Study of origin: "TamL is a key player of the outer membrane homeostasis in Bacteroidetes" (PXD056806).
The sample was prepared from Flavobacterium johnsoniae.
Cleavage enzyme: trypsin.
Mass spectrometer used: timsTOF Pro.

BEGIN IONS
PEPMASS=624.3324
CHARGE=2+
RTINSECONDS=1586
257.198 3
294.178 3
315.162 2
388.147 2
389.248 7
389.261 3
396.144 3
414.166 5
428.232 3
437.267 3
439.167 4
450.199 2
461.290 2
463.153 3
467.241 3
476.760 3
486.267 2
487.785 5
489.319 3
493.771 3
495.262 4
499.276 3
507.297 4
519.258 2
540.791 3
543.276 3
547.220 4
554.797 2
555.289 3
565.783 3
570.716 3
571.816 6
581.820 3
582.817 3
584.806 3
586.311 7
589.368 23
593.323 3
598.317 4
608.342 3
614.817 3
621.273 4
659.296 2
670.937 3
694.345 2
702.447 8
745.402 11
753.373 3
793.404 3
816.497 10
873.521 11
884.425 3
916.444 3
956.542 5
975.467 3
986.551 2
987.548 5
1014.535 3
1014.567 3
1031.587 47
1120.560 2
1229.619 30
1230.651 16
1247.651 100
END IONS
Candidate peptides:
1. SEGTGNITVNKK - 0.99
Molecular formula: C51H90N16O20
Precursor mass error: -1.2 ppm
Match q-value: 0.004
From protein: Small ribosomal subunit protein uS9 (rpsI, A0A1M6R974)
Protein positions: 20-31
Taxon: Flavobacterium johnsoniae
Precursor neutral mass: 1246.650 Da
Residues the ladder does not order: S1-E2, T8-V9, N10-K12
Matched peaks: 389.248 = y_3, 589.368 = y_5, 702.447 = y_6, 816.497 = y_7, 873.521 = y_8, 437.267 = y_8(2+), 487.785 = y_9(2+), 1031.587 = y_10, 659.296 = b_7, 257.198 = y_2-18, 956.542 = y_9-18, 1014.567 = y_10-17, 507.297 = y_10-18(2+), 571.816 = y_11-18(2+), 414.166 = b_5-18